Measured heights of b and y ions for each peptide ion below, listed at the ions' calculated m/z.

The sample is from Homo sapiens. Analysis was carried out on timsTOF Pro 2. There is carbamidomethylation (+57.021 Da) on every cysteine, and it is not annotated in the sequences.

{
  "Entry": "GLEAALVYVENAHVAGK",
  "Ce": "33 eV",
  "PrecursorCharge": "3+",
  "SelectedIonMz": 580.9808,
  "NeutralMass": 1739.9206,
  "mzs": [275.171, 374.240, 511.299, 582.336, 650.356, 696.379, 825.421, 924.490, 1087.553],
  "intensities": [72, 23, 89, 50, 76, 62, 70, 100, 50],
  "annotation": ["y3", "y4", "y5", "y6", "y12++", "y7", "y8", "y9", "y10"]
}

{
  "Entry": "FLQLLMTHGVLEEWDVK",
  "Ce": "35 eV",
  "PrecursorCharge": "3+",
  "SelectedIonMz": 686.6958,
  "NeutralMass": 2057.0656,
  "mzs": [246.181, 361.208, 389.218, 502.302, 547.287, 606.306, 656.830, 676.330, 722.350, 778.893, 805.373, 835.435, 899.464, 918.457, 956.006, 1017.525, 1074.547, 1312.653, 1443.694],
  "intensities": [100, 63, 77, 88, 36, 77, 26, 64, 65, 57, 18, 74, 22, 25, 64, 23, 50, 84, 9],
  "annotation": ["y2", "y3", "b3", "b4", "y4", "y10++", "y11++", "y5", "y12++", "y13++", "y6", "y14++", "y15++", "y7", "y16++", "y8", "y9", "y11", "y12"]
}

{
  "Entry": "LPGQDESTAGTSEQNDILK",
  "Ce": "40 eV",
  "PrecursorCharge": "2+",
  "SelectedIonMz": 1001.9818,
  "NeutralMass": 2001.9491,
  "mzs": [260.197, 511.251, 727.326, 899.411, 946.484, 1057.480, 1104.553, 1175.590, 1276.638, 1607.740],
  "intensities": [38, 73, 36, 100, 77, 29, 15, 76, 70, 52],
  "annotation": ["y2", "b5", "b7", "b9", "y8", "b11", "y10", "y11", "y12", "y15"]
}

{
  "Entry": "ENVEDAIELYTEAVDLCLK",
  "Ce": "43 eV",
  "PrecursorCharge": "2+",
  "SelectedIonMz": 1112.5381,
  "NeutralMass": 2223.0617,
  "mzs": [343.161, 420.228, 533.312, 587.231, 648.339, 658.268, 747.407, 818.444, 900.395, 947.487, 1013.479, 1048.534, 1176.542, 1211.598, 1324.682, 1453.724],
  "intensities": [30, 79, 77, 32, 56, 37, 90, 33, 100, 56, 16, 66, 40, 64, 79, 69],
  "annotation": ["b3", "y3", "y4", "b5", "y5", "b6", "y6", "y7", "b8", "y8", "b9", "y9", "b10", "y10", "y11", "y12"]
}

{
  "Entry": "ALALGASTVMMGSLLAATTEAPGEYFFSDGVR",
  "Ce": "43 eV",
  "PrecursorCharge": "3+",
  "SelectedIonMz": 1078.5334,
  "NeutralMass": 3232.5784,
  "mzs": [331.209, 426.271, 497.308, 533.268, 584.340, 637.296, 672.815, 784.456, 915.497, 990.468, 1046.537, 1190.591, 1273.585, 1303.675, 1344.622],
  "intensities": [100, 44, 43, 55, 90, 98, 44, 46, 51, 10, 25, 49, 11, 47, 14],
  "annotation": ["y3", "b5", "b6", "y5", "b7", "y11++", "y12++", "b9", "b10", "y8", "b11", "b13", "y11", "b14", "y12"]
}